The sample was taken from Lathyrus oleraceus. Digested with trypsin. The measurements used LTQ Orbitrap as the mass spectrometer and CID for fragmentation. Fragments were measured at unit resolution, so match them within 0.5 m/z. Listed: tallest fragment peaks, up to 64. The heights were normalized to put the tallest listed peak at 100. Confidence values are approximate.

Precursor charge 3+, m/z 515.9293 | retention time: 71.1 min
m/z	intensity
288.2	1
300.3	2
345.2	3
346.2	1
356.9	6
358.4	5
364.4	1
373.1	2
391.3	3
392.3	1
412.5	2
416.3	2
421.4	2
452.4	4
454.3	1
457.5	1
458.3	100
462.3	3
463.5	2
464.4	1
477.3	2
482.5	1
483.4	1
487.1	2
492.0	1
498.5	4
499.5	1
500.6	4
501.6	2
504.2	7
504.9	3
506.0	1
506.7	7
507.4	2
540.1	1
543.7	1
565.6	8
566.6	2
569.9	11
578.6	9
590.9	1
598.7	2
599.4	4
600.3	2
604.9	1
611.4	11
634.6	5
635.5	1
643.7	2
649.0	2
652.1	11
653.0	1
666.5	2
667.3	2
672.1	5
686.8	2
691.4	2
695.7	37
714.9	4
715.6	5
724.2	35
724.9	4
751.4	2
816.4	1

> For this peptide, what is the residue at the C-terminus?
K, that is, lysine.

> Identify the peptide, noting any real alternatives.
* VGSFQGEEIHAPFK | firm, 99%

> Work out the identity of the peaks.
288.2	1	none
300.3	2	none
345.2	3	none
346.2	1	none
356.9	6	none
358.4	5	none
364.4	1	none
373.1	2	none
391.3	3	none
392.3	1	none
412.5	2	none
416.3	2	none
421.4	2	y7++
452.4	4	none
454.3	1	none
457.5	1	none
458.3	100	none
462.3	3	y4
463.5	2	none
464.4	1	none
477.3	2	none
482.5	1	none
483.4	1	none
487.1	2	none
492.0	1	none
498.5	4	none
499.5	1	none
500.6	4	none
501.6	2	none
504.2	7	none
504.9	3	none
506.0	1	none
506.7	7	none
507.4	2	none
540.1	1	none
543.7	1	none
565.6	8	none
566.6	2	none
569.9	11	none
578.6	9	y10++ or b11++
590.9	1	none
598.7	2	none
599.4	4	y5
600.3	2	y5 iso1
604.9	1	none
611.4	11	none
634.6	5	none
635.5	1	none
643.7	2	none
649.0	2	none
652.1	11	y11++
653.0	1	none
666.5	2	none
667.3	2	none
672.1	5	none
686.8	2	none
691.4	2	none
695.7	37	y12++
714.9	4	none
715.6	5	none
724.2	35	y13++
724.9	4	none
751.4	2	none
816.4	1	none

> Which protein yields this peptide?
inositol-3-phosphate synthase (KIW84_052674, A0A9D4WQZ3, Pisum sativum), residues 113 to 126.

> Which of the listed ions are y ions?
y4, y5, y7, y11, y12 and y13.

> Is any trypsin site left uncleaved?
No.

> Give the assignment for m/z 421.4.
m/z 421.4, ion y7++, the last 7 residues (EIHAPFK), charge 2+.